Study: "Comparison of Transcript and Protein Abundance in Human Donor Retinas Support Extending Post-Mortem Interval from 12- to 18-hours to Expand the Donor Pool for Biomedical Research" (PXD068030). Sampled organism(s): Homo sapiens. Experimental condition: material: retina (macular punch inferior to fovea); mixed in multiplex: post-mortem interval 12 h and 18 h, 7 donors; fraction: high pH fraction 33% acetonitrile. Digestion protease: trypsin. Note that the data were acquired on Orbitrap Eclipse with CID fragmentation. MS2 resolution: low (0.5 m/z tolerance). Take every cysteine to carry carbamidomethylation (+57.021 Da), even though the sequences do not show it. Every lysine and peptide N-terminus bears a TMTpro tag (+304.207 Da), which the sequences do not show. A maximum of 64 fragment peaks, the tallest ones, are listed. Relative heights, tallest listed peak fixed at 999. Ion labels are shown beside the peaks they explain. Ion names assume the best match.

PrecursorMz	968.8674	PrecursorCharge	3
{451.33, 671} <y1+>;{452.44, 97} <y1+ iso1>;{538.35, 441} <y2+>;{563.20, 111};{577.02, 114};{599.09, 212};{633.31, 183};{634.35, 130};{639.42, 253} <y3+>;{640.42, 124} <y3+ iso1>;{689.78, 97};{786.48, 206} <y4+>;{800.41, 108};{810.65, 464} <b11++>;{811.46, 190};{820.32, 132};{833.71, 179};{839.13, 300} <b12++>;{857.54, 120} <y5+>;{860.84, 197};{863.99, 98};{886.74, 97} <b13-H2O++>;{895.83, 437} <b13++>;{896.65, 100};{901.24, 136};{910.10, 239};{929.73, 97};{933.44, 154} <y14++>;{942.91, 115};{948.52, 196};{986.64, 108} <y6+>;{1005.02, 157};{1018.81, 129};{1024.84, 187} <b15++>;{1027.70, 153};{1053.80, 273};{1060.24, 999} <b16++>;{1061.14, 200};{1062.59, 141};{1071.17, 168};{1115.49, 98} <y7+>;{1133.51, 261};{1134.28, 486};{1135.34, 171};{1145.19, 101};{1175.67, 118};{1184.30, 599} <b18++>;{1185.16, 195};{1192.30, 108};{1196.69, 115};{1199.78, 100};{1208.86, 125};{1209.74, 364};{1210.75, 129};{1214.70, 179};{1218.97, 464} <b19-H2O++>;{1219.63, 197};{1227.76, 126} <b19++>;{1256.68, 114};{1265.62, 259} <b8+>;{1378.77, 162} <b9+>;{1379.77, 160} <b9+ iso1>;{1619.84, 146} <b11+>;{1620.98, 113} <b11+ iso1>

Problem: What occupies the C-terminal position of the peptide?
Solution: Lysine (K).

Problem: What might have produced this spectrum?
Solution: DYNLNDILLQLGIEEAFTSK (confidence 99%)

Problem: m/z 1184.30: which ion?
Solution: Ion b18++ is the peak at m/z 1184.30: the first 18 residues (DYNLNDILLQLGIEEAFT), charge 2+.

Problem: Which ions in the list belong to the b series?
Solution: b8, b9, b11, b12, b13, b15, b16, b18 and b19.

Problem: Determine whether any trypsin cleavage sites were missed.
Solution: No missed cleavages.